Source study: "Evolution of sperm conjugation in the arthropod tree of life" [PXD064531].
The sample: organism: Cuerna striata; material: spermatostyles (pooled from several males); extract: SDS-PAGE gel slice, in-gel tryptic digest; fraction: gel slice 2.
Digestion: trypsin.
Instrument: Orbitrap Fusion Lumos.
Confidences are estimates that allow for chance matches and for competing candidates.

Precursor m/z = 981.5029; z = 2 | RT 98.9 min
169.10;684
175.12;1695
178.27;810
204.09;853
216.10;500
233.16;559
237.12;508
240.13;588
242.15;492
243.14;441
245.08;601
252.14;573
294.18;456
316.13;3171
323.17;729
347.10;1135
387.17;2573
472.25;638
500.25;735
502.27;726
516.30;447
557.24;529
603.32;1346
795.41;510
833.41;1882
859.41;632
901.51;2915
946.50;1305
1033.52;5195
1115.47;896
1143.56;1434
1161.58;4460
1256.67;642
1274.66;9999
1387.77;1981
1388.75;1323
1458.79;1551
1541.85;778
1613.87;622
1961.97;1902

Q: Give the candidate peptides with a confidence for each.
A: TSPAM[Oxidation]AILQSLTETQQAR
Conf.: almost certain, 99%

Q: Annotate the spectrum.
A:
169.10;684 int(PA)
175.12;1695 y(1)
178.27;810 ?
204.09;853 ?
216.10;500 int(QS)
233.16;559 ?
237.12;508 ?
240.13;588 ?
242.15;492 int(LQ)
243.14;441 ?
245.08;601 ?
252.14;573 ?
294.18;456 ?
316.13;3171 int(PAM[Oxidation])
323.17;729 ?
347.10;1135 ?
387.17;2573 int(PAM[Oxidation]A)
472.25;638 ?
500.25;735 int(PAM[Oxidation]AI)
502.27;726 y(4)
516.30;447 ?
557.24;529 ?
603.32;1346 y(5)
795.41;510 ?
833.41;1882 y(7)
859.41;632 ?
901.51;2915 ?
946.50;1305 y(8)
1033.52;5195 y(9)
1115.47;896 ?
1143.56;1434 ?
1161.58;4460 y(10)
1256.67;642 ?
1274.66;9999 y(11)
1387.77;1981 ?
1388.75;1323 ?
1458.79;1551 y(13)
1541.85;778 ?
1613.87;622 ?
1961.97;1902 ?

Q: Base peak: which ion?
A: The ion observed at m/z 1274.66 is y(11). It represents the last 11 residues (LQSLTETQQAR), charge 1+.

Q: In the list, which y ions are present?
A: y1, y4, y5, y7, y8, y9, y10, y11 and y13.

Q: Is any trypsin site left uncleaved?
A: The peptide contains none.

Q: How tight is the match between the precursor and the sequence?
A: Theoretical m/z 981.5017; mass error +1.3 ppm.